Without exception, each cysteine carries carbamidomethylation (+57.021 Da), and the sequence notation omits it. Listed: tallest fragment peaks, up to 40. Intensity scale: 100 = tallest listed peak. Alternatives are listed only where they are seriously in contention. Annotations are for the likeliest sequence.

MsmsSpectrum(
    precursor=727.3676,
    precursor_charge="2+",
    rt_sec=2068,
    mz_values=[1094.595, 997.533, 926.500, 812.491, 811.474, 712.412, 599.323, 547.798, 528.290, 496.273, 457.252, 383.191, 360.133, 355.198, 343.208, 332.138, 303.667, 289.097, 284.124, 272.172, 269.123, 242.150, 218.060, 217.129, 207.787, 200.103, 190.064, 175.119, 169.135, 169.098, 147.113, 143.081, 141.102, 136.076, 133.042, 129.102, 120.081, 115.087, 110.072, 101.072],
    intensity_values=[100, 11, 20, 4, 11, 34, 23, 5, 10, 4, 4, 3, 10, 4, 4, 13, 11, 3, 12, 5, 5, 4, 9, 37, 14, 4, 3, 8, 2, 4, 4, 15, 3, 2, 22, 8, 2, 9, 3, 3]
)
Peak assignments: 175.119 y1, 272.172 y2, 343.208 y3, 457.252 y4, 528.290 y5, 599.323 y6, 712.412 y7, 811.474 y8, 926.500 y9, 997.533 y10, 1094.595 y11, 547.798 y11++, 143.081 b2, 200.103 b3, 360.133 b4, 115.087 a2, 332.138 a4, 141.102 int(PA-CO), 169.098 int(PA), 190.064 int(GC-CO), 218.060 int(GC), 284.124 int(PAD), 289.097 int(AGC), 383.191 int(PADV), 496.273 int(PADVL), 133.042 imm(C(cam))
Best hit: AAGCPADVLAANAPR 99%
Formula: C60H100N20O20S; Monoisotopic mass: 1452.7143 Da; Precursor mass error: +4.3 ppm; Share of listed intensity explained: 77%; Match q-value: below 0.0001; Neutral mass: 1452.721 Da

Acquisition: The biological source of the sample is Burkholderia sp. H5.7(2011). Sample details: strain: SRS-46; genome: SAMN08567954; material: cells; treatment: uranyl nitrate; dose: 1000 µM uranium; time: 1 day; medium: 4 M medium with 0.04% yeast extract. Proteolysis was carried out with trypsin. MS instrument: Q Exactive.